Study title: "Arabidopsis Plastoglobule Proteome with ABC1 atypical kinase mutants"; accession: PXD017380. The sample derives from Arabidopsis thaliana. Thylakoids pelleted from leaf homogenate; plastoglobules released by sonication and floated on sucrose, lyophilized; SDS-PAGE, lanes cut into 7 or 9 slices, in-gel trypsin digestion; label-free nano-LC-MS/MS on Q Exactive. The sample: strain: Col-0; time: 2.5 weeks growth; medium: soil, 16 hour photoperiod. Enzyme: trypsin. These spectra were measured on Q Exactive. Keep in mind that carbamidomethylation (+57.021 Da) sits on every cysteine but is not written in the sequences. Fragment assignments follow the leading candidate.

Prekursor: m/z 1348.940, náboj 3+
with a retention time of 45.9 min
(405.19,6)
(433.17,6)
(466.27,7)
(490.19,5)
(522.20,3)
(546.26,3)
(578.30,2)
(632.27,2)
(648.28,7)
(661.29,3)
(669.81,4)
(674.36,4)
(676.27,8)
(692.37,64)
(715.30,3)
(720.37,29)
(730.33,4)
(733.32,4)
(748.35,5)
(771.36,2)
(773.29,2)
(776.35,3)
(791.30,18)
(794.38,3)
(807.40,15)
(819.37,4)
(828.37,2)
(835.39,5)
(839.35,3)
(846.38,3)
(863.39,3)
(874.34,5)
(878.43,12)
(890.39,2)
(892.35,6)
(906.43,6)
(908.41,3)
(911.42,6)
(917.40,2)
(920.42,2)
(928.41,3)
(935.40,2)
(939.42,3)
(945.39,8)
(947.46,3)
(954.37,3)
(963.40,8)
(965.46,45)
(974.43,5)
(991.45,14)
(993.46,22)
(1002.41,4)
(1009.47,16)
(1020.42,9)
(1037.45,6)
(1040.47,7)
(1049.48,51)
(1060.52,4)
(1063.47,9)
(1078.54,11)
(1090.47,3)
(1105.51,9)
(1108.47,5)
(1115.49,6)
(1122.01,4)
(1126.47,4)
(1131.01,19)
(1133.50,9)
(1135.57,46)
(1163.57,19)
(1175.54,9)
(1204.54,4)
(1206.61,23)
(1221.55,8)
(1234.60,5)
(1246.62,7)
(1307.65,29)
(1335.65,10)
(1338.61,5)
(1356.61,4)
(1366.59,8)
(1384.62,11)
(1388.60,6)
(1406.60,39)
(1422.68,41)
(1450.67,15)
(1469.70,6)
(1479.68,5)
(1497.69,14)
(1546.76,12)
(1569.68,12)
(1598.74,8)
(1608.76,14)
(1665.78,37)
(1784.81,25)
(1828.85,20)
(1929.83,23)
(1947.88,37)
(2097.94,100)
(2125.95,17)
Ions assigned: 466.27: y4, 692.37: y6 +PE, 807.40: y7 +D, 878.43: y8 +A, 965.46: y9 +S, 1078.54: y10 +L, 1135.57: y11 +G, 1206.61: y12 +A, 1307.65: y13 +T, 1422.68: y14 +D, 1608.76: y15 +W, 1665.78: y16 +G, 1828.85: y17 +Y, 2097.94: y20 +PGD, 1049.48: y20++, 1131.01: y21++ +Y, 578.30: b5, 794.38: b7 +SE, 908.41: b8 +N, 1009.47: b9 +T, 1221.55: b11 +PS(+27.99), 1384.62: b12 +Y, 1497.69: b13 +L, 1598.74: b14 +T, 1784.81: b16 +GE, 1947.88: b17 +Y, 674.36: y6-H2O, 947.46: y9-H2O, 1060.52: y10-H2O, 1040.47: y20-H2O++, 1122.01: y21-H2O++, 776.35: b7-H2O, 991.45: b9-H2O, 1366.59: b12-H2O, 1479.68: b13-H2O, 1356.61: a12, 1469.70: a13, 433.17: int YPGD, 490.19: int PGDYG, 522.20: int DYGW, 546.26: int PETFA, 676.27: int PGDYGW
Assignment: YLGPFSENTPS(+27.99)YLTGEYPGDYGWDTAGLSADPETFAK
Estimated probability: 75%
Other candidates: YLGPFSENTPSYLT(+27.99)GEYPGDYGWDTAGLSADPETFAK (10%)